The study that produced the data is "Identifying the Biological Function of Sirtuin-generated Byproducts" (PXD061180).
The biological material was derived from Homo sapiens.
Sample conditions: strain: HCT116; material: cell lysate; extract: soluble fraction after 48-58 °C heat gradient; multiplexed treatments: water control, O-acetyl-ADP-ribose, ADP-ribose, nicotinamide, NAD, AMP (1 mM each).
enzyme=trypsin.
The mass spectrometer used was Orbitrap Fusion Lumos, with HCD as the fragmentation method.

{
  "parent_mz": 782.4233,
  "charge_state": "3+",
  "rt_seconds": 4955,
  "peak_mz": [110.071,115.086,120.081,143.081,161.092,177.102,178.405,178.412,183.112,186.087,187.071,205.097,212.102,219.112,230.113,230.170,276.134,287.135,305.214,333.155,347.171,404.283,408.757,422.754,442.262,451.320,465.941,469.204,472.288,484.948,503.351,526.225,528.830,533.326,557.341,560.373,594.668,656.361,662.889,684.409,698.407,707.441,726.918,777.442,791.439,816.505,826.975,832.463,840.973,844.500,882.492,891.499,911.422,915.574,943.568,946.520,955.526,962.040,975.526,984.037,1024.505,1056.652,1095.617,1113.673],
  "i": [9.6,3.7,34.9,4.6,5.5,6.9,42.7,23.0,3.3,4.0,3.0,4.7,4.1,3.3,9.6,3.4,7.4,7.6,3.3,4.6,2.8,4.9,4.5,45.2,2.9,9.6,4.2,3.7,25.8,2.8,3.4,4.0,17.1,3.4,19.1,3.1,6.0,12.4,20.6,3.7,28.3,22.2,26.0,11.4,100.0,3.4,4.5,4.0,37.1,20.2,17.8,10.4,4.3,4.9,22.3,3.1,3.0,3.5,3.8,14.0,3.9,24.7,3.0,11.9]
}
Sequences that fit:
  (+304.21)-VVGFHVLGPNAGEVTQGFAAA, probability 0.99
Error: -0.8 ppm; Bonds covered: 17 of 20; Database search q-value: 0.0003; From protein: Thioredoxin reductase 1, cytoplasmic (TXNRD1, Q16881); Position in protein: 585-605; Specificity: one end was not made by the enzyme
Ions assigned:
m/z 110.071: imm. H
m/z 120.081: imm. F
m/z 143.081: y2-H2O
m/z 161.092: y2
m/z 177.102: internal GF-CO
m/z 186.087: internal NA
m/z 187.071: internal GE
m/z 205.097: internal GF
m/z 212.102: internal PN
m/z 219.112: internal FA
m/z 230.113: internal TQ
m/z 276.134: internal GFA
m/z 287.135: internal TQG
m/z 305.214: tag ion
m/z 333.155: internal QGF
m/z 347.171: internal GFAA
m/z 404.283: b1
m/z 422.754: b5++
m/z 469.204: internal PNAGE
m/z 472.288: b6++
m/z 503.351: b2
m/z 528.830: b7++
m/z 557.341: b8++
m/z 560.373: b3
m/z 662.889: b10++
m/z 698.407: b11++
m/z 707.441: b4
m/z 726.918: b12++
m/z 791.439: b13++
m/z 816.505: a5
m/z 832.463: b14-NH3++
m/z 840.973: b14++
m/z 844.500: b5
m/z 882.492: b15-H2O++
m/z 891.499: b15++
m/z 915.574: a6
m/z 943.568: b6
m/z 946.520: b16-H2O++
m/z 955.526: b16++
m/z 975.526: b17-NH3++
m/z 984.037: b17++
m/z 1056.652: b7
m/z 1113.673: b8